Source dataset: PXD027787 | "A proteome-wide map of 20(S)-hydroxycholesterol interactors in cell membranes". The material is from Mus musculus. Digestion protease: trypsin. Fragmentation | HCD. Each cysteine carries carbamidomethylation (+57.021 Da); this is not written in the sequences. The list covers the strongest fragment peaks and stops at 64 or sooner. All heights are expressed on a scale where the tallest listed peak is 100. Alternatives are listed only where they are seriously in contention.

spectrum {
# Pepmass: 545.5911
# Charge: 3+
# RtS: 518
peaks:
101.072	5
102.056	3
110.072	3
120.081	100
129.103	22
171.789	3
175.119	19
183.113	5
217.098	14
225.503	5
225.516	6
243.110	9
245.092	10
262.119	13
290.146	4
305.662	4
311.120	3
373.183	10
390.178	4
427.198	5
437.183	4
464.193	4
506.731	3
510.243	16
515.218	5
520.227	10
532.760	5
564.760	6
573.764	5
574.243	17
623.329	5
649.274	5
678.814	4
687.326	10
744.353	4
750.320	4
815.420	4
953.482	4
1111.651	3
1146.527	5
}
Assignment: FNQVESDKLHM(+15.99)DR [99%]
Modifications: oxidation on M11
Precursor mass error: -0.2 ppm
Intensity explained: 72%
Protein match: Polypeptide N-acetylgalactosaminyltransferase 2 (Galnt2, Q6PB93)
Residues: 103-115
Ion assignments:
immonium Q: 101.072
immonium E: 102.056
immonium H: 110.072
immonium F: 120.081
y1+: 175.119
internal NQ: 243.110
b2-NH3+: 245.092
b2+: 262.119
y2+: 290.146
y3-CH4SO+: 373.183
b3+: 390.178
y3+: 437.183
y4-CH4SO+: 510.243
y9-H2O++: 564.760
y9++: 573.764
y4+: 574.243
y5-CH4SO+: 623.329
y11-NH3++: 678.814
y5+: 687.326
y12++: 744.353
y6+: 815.420
y8-CH4SO+: 953.482
y9+: 1146.527